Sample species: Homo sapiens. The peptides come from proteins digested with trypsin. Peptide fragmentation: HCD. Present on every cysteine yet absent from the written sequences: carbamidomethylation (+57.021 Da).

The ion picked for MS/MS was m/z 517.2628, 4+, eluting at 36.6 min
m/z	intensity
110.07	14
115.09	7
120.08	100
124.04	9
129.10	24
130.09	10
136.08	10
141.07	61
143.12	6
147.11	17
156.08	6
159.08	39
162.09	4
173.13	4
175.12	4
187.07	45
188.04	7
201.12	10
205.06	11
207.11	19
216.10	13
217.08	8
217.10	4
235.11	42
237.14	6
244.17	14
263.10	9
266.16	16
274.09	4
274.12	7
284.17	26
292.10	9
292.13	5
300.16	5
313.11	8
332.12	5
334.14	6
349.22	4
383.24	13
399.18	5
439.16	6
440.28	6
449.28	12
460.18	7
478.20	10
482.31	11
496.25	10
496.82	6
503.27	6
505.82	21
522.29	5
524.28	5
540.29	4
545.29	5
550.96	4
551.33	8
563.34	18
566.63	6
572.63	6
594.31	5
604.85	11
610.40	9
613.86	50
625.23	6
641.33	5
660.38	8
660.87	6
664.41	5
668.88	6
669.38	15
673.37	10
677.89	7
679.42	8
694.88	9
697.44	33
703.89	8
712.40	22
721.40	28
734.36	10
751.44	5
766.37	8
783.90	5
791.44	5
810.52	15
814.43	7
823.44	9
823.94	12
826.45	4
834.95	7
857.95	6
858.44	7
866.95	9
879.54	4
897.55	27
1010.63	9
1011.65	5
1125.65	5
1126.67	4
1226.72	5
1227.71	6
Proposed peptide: ADFSGM(+15.99)SQTDLSLSKVVHK
Chance of being right: 0.99
Share of listed intensity explained: 74%
Observed mass: 2065.022 Da
Order not shown by the fragments: A1-D2
Fragment annotation: 110.07 imm H; 120.08 imm F; 129.10 y1-H2O+; 130.09 y1-NH3+; 147.11 y1+; 159.08 a2+; 173.13 int. LS-CO; 187.07 b2+; 201.12 int. LS; 205.06 int. GM(+15.99); 207.11 int. FS-CO; 216.10 int. SQ; 217.08 int. TD; 217.10 int. FS-H2O; 235.11 int. FS; 237.14 int. VH; 263.10 int. DF; 266.16 y2-H2O+; 274.09 int. SGM(+15.99)-H2O; 274.12 int. FSG-H2O; 284.17 y2+; 292.10 int. SGM(+15.99); 292.13 int. FSG; 334.14 b3+; 349.22 y6++; 383.24 y3+; 439.16 int. FSGM(+15.99); 440.28 y8-H2O++; 449.28 y8++; 460.18 b5-H2O+; 478.20 b5+; 482.31 y4+; 496.82 y9-H2O++; 505.82 y9++; 563.34 y10++; 604.85 y11-H2O++; 610.40 y5+; 613.86 y11++; 625.23 b6+; 668.88 y12-H2O++; 669.38 y12-NH3++; 677.89 y12++; 679.42 y6-H2O+; 697.44 y6+; 712.40 y13-H2O++; 721.40 y13++; 810.52 y7+; 814.43 y15-H2O++; 823.44 y15++; 823.94 y15++ isotope; 834.95 y16-CH4SO++; 857.95 y16-H2O++; 858.44 y16-NH3++; 866.95 y16++; 879.54 y8-H2O+; 897.55 y8+; 1010.63 y9+; 1125.65 y10+; 1226.72 y11+; 1227.71 y11+ isotope